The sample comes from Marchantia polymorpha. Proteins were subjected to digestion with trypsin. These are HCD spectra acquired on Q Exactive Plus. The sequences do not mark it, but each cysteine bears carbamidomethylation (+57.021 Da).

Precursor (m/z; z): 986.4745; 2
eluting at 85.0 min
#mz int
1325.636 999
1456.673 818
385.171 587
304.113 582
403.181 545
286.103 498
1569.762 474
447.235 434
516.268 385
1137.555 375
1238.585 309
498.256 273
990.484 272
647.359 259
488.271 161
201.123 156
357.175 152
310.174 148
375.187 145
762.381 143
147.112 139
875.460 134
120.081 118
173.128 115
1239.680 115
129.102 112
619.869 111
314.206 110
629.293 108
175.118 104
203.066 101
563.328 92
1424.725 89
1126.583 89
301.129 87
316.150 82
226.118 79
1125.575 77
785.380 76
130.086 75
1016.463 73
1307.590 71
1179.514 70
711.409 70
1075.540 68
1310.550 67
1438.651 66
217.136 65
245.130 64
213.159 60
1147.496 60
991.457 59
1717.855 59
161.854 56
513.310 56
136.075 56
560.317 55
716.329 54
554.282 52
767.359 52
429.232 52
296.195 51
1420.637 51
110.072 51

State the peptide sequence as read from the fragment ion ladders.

The precursor, m/z 986.4745 with charge state 2+, has neutral mass 1970.934 Da.

y series, C-terminal residue first, counted from water plus a proton (19.018):
y1 147.112: +128.094 = K
y2 310.174: +163.062 = Y
y3 447.235: +137.061 = H
y4 560.317: +113.082 = L/I
y6 762.381: +202.064 = a gap that could be A + M, or D + S
y7 875.460: +113.079 = L/I
y8 990.484: +115.024 = D
y9 1137.555: +147.071 = F
y11 1325.636: +188.081 = a gap that could be G + M, or S + T
y12 1456.673: +131.037 = M
y13 1569.762: +113.089 = L/I
Gap from the last y ion to MH+: 402.18 = a gap (residues unknown)

Stepping through the b ions from the N-terminus, beginning from a proton (1.007):
b2 203.066: +202.059 = a gap that could be A + M, or D + S
b3 304.113: +101.047 = T
b4 403.181: +99.068 = V
b5 516.268: +113.087 = L/I

Together the steps give (202.059 Da)TVLM(188.081 Da)FDL(202.064 Da)LHYK, with each open stretch written as its mass. L = Leu or Ile.

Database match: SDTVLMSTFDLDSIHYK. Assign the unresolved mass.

202.059 Da is SD, whose residues add up to 202.059.
188.081 Da is ST, whose residues add up to 188.080.
202.064 Da is DS, whose residues add up to 202.059.
Peptide mass: 1970.930 Da (calculated).

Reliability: 99%
Identified fragments:
- 1325.636: y11
- 1456.673: y12
- 385.171: b4-H2O
- 304.113: b3
- 403.181: b4
- 286.103: b3-H2O
- 1569.762: y13
- 447.235: y3
- 516.268: b5
- 1137.555: y9
- 498.256: b5-H2O
- 990.484: y8
- 488.271: a5
- 201.123: int. TV
- 310.174: y2
- 375.187: a4
- 762.381: y6
- 147.112: y1
- 875.460: y7
- 120.081: immonium F
- 173.128: int. TV-CO
- 129.102: y1-H2O
- 314.206: int. TVL
- 629.293: b6-H2O
- 203.066: b2
- 301.129: int. HY
- 316.150: int. DTV
- 785.380: y13^2
- 130.086: y1-NH3
- 1307.590: b12-H2O
- 1438.651: y12-H2O
- 217.136: int. LM-CO
- 245.130: int. LM
- 213.159: int. VL
- 136.075: immonium Y
- 560.317: y4
- 716.329: b7-H2O
- 429.232: int. DTVL
- 296.195: int. TVL-H2O
- 110.072: immonium H